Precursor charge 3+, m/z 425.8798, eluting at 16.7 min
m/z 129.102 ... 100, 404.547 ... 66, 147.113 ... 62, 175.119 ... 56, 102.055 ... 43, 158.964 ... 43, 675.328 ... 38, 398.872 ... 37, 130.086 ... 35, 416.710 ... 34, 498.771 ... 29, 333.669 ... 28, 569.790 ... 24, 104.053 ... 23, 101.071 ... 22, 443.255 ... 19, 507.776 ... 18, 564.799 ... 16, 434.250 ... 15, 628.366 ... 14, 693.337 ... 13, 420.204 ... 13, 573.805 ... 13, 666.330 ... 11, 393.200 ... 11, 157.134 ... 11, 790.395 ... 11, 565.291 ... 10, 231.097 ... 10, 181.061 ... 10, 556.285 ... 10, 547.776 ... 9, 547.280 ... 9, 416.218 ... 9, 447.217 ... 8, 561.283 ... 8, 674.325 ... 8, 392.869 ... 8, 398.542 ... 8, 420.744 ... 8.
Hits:
1) M[+15.9949]NEEKE[-18.0106]ELKK (prob. 40%)
2) M[+15.9949]NEEKEE[-18.0106]LKK (prob. 40%)
3) M[+15.9949]NEE[-18.0106]KEELKK (prob. 10%)
Source protein: TNFAIP3-interacting protein 1 (TNIP1, Q15025); Location: 483-492; Organism: Homo sapiens; Neutral mass: 1274.618 Da
Explained peaks for the leading candidate: imm E at 102.055 | imm M at 104.053 | y1-H2O at 129.102 | y1-NH3 at 130.086 | y1 at 147.113 | p-CH4SO 3+ at 404.547 | p-NH3 3+ at 420.204 | y7-H2O 2+ at 434.250 | y7 2+ at 443.255 | y8-H2O 2+ at 498.771 | y8 2+ at 507.776 | y9-NH3 2+ at 556.285 | y9 2+ at 564.799 | y5 at 628.366

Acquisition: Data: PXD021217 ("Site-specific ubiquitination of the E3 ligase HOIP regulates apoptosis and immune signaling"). Taxonomy: Homo sapiens. Experimental condition: strain: HEK293T; material: cells; extract: GST-linear TUBE pulldown, in-gel tryptic digest. Enzymatic digestion was performed using trypsin. Data were collected with HCD fragmentation on Q Exactive.